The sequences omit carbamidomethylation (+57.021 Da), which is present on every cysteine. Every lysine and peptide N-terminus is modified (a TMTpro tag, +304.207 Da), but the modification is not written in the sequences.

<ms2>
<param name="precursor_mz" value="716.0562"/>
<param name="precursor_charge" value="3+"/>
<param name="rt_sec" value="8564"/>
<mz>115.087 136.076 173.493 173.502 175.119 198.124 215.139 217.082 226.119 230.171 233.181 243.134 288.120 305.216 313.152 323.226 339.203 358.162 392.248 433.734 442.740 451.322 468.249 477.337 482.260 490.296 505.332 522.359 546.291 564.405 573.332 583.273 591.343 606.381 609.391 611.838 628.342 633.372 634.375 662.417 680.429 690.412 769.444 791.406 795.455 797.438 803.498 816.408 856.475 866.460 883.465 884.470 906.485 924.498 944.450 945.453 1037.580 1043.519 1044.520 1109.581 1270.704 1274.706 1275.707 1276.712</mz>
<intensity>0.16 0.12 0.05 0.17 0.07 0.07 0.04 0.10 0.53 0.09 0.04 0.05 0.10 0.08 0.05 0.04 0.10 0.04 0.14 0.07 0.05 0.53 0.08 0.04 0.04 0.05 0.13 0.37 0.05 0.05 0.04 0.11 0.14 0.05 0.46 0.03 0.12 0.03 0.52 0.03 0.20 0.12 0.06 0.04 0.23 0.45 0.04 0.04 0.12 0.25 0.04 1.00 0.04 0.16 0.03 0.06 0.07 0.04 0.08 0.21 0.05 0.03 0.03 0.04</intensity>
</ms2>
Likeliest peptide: SIEYSPQLEDASAK
Probability: 99%
Formula: C82[13C]14H154N18[15N]4O32 | Precursor mass error: +0.8 ppm | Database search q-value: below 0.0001 | Organism: Mus musculus | Measured neutral mass: 2145.147 Da | Residues the ladder does not order: P6-Q7
Peaks accounted for: 136.076 immonium Y; 198.124 int. PQ-CO; 215.139 int. IE-CO; 226.119 int. PQ; 243.134 int. IE; 305.216 whole tag; 313.152 int. SPQ; 339.203 int. PQL; 358.162 int. LED; 392.248 b1; 451.322 y1; 468.249 int. PQLE; 477.337 a2; 505.332 b2; 522.359 y2; 583.273 int. PQLED; 606.381 a3; 609.391 y3; 634.375 b3; 662.417 y4-H2O; 680.429 y4; 769.444 a4; 795.455 y5; 797.438 b4; 856.475 a5; 866.460 b5-H2O; 884.470 b5; 906.485 y6-H2O; 924.498 y6; 1037.580 y7; 1109.581 b7

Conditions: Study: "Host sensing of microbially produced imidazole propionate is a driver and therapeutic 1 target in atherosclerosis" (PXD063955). Organism(s): Mus musculus. The proteins had been digested by trypsin. Fragmentation: HCD; instrument: Orbitrap Fusion.